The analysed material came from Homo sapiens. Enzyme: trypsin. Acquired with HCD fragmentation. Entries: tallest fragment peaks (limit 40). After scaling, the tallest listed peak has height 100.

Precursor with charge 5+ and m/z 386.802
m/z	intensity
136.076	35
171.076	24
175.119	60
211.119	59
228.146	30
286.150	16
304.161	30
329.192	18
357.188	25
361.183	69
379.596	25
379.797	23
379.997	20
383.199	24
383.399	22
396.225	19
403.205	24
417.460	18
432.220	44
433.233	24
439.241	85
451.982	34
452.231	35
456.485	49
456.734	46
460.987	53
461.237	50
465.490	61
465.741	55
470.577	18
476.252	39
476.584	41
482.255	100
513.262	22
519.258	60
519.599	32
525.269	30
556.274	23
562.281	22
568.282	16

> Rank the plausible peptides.
AREEEERAKREELER
Reliability: 99%

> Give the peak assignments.
175.119 is y1, 211.119 is b2-NH3, 228.146 is b2, 286.150 is y2-H2O, 304.161 is y2, 329.192 is a3, 357.188 is b3, 383.199 is precursor-H2O⁵⁺, 383.399 is precursor-NH3⁵⁺, 396.225 is y9³⁺, 439.241 is y10³⁺, 482.255 is y11³⁺, 525.269 is y12³⁺, 568.282 is y13³⁺

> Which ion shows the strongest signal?
What appears at m/z 482.255 is y11³⁺, namely the last 11 residues (EERAKREELER), charge 3+.

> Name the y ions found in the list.
y1, y2, y9, y10, y11, y12 and y13.

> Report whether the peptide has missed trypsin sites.
n = 4; after R2, R7, K9 and R10.

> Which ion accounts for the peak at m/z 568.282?
For m/z 568.282, the assignment is y13³⁺: the last 13 residues (EEEERAKREELER), charge 3+.